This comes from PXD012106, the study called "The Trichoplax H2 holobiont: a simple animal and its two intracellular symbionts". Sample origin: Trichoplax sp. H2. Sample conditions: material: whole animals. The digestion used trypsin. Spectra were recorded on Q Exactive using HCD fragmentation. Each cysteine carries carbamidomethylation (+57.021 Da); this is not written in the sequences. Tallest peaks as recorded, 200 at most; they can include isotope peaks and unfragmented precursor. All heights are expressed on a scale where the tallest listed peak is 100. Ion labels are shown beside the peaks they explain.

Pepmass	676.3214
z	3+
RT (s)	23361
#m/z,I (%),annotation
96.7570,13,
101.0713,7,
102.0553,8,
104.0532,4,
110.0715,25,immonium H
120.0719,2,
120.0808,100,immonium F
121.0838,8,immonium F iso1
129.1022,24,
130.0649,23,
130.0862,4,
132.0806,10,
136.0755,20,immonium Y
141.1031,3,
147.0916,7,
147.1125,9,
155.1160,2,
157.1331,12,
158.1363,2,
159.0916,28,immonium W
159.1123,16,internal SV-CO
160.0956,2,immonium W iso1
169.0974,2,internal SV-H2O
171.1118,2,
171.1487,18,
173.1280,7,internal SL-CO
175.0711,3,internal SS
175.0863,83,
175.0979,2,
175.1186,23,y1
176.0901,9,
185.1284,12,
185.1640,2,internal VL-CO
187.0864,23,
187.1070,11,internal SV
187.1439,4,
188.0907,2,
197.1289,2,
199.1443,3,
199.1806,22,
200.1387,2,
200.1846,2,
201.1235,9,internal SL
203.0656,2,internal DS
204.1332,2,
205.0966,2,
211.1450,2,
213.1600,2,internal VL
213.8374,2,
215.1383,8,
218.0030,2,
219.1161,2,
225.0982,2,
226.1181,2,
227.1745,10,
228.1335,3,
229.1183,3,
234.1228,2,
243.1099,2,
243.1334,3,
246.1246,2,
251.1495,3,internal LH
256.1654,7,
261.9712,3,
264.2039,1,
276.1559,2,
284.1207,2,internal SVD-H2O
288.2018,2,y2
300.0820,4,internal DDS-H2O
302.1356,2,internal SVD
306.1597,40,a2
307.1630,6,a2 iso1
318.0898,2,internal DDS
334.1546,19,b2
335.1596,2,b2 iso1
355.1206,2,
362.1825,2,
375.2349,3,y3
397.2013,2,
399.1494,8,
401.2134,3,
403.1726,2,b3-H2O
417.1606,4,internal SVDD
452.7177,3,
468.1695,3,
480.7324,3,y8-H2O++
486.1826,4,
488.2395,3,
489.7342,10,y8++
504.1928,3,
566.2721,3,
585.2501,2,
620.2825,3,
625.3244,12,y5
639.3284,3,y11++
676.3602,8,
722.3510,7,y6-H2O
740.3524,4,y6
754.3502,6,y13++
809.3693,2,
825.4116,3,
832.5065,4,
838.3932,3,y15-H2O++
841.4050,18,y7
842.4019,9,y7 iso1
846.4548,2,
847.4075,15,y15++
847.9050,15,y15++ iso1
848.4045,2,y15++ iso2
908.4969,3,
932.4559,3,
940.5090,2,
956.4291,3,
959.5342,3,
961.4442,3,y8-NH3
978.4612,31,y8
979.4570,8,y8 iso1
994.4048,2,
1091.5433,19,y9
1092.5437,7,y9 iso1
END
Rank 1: FWSVDDSVLHTDYSSLR, very high
Mods: none; Precursor mass error: -0.4 ppm; Order not fixed by the main ion series: F1-W2, S3-V4, S7-V8, Y13-S14